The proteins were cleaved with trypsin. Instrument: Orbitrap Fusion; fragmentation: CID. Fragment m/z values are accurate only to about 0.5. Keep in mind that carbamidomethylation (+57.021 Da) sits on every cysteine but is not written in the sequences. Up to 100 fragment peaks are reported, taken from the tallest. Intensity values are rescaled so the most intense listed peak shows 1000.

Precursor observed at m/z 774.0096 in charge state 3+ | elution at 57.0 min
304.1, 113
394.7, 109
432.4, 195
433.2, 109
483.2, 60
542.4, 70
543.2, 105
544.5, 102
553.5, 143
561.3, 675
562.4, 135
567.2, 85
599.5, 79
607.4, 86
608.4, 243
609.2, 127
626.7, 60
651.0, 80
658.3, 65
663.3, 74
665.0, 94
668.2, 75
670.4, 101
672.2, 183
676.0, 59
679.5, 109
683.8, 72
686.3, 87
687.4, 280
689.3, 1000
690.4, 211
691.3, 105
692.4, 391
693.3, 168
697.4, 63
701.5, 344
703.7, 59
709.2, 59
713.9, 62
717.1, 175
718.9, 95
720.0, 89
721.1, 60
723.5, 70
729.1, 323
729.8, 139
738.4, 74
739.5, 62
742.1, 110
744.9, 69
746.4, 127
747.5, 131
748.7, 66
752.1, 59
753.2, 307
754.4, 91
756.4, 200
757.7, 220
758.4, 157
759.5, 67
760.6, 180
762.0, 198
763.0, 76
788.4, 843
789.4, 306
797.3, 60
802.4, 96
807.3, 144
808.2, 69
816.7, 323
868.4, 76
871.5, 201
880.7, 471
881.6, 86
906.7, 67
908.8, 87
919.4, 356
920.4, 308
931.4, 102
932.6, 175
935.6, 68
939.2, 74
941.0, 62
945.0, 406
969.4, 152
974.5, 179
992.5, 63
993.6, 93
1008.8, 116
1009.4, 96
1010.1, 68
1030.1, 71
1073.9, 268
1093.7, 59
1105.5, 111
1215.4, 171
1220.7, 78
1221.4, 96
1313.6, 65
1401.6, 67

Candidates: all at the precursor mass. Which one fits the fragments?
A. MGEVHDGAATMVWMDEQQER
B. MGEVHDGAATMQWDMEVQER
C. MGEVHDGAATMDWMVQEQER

C
Matched b and y ions per candidate: 18 for A, 12 for B and 24 for C.

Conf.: 0.99
Ions assigned: 304.1 [y2], 394.7 [y6 2+], 432.4 [y3], 561.3 [y4], 562.4 [y4 isotope], 608.4 [b12 2+], 689.3 [y5], 690.4 [y5 isotope], 692.4 [b13-H2O 2+], 701.5 [b13 2+], 788.4 [y6], 789.4 [y6 isotope], 797.3 [b8], 807.3 [b15-H2O 2+], 816.7 [b15 2+], 868.4 [b9], 871.5 [b16-H2O 2+], 880.7 [b16 2+], 919.4 [y7], 945.0 [b17 2+], 969.4 [b10], 1009.4 [b18 2+], 1073.9 [b19 2+], 1105.5 [y8], 1215.4 [b12], 1220.7 [y9], 1401.6 [b13]